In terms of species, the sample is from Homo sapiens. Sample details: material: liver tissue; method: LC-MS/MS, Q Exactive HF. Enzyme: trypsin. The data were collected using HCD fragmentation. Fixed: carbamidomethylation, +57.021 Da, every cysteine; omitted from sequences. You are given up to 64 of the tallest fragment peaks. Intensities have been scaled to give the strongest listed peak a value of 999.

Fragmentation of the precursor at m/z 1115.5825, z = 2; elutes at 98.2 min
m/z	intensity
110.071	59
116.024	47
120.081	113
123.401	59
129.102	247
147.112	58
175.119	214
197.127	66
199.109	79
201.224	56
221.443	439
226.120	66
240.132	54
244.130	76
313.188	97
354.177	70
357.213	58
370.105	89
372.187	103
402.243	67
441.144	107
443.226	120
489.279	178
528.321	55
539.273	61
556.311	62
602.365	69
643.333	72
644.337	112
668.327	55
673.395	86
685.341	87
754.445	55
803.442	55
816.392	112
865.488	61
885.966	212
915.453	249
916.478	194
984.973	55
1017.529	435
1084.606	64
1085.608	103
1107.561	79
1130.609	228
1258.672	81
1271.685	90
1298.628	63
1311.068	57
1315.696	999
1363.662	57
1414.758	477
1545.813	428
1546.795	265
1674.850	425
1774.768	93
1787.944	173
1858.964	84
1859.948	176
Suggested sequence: DKQALEMVGQITNEALSNIR [99%]
Modified residues: none | Chemical formula: C93H160N28O33S | Theoretical neutral mass: 2229.1423 Da | Precursor error: +3.6 ppm | Matched intensity: 64% | From protein: Bile salt export pump (ABCB11, O95342) | Location: 929-948 | Species: Homo sapiens | Observed mass: 2229.150 Da | Order not fixed by the main ion series: D1-K2, N13-E14, N18-I19
Ions assigned: 175.119 y1 | 402.243 y3 | 489.279 y4 | 602.365 y5 | 673.395 y6 | 916.478 y8 | 1017.529 y9 | 1130.609 y10 | 1258.672 y11 | 1315.696 y12 | 1414.758 y13 | 1545.813 y14 | 1674.850 y15 | 1787.944 y16 | 1858.964 y17 | 244.130 b2 | 372.187 b3 | 443.226 b4 | 556.311 b5 | 685.341 b6 | 816.392 b7 | 915.453 b8 | 885.966 y16-NH3++ | 226.120 b2-H2O | 354.177 b3-H2O | 539.273 b5-NH3 | 668.327 b6-NH3 | 313.188 internal QAL